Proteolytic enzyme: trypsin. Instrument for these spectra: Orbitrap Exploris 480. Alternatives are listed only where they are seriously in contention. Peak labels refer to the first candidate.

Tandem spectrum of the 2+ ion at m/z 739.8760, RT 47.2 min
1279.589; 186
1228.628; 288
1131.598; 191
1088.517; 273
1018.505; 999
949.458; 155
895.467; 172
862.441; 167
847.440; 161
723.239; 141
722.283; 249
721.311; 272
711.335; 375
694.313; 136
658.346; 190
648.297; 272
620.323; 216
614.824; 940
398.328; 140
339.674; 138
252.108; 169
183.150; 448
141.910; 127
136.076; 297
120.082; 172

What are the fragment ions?
immonium Y 136.08
y11++ 614.82
y5 620.32
y12++ 658.35
y7 847.44
y9 1018.51
y10 1131.60
y11 1228.63

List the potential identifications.
YSPLGNNIYNAPR 0.99